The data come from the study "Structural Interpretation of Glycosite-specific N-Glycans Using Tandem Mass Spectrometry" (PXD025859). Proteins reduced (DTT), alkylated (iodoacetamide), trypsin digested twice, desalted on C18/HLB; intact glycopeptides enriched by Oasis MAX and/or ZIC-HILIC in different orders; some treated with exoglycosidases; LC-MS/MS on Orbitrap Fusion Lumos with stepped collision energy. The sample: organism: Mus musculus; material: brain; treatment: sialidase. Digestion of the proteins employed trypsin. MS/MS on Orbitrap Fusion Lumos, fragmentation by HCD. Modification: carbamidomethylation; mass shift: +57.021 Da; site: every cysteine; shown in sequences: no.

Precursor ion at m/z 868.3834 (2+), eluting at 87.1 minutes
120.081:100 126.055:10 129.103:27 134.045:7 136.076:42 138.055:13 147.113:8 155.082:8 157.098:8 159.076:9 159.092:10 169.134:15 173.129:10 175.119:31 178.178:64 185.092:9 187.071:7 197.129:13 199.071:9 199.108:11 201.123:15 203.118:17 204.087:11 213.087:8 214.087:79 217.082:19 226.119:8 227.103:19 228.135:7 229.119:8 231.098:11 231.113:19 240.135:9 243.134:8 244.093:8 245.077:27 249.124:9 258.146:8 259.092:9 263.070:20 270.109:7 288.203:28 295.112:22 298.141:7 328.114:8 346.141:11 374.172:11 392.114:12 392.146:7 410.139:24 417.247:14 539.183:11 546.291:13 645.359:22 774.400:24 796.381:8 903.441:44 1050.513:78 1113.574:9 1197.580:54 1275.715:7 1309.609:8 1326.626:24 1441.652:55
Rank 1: FM[Oxidation]DEFFEQ[Deamidated]VEEIR
Estimated probability: 0.99
Chemical formula: C78H110N16O27S
Calculated monoisotopic mass: 1734.7447 Da
Precursor mass error: +4.3 ppm
Backbone bonds with an ion: 11 of 12
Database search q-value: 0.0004
Neutral mass: 1734.752 Da
Explained peaks:
- imm F, 120.081
- y1, 175.119
- int(Q[Deamidated]V-CO), 201.123
- int(DE-CO), 217.082
- int(Q[Deamidated]V), 229.119
- int(EQ[Deamidated]-CO), 231.098
- b2-CH4SO, 231.113
- int(EI), 243.134
- int(DE), 245.077
- int(EQ[Deamidated]), 259.092
- int(M[Oxidation]D), 263.070
- y2, 288.203
- b2, 295.112
- b3-CH4SO, 346.141
- int(M[Oxidation]DE), 392.114
- int(DEF), 392.146
- b3, 410.139
- y3, 417.247
- b4, 539.183
- y4, 546.291
- y5, 645.359
- y6, 774.400
- y7, 903.441
- y8, 1050.513
- y9, 1197.580
- y10-NH3, 1309.609
- y10, 1326.626
- y11, 1441.652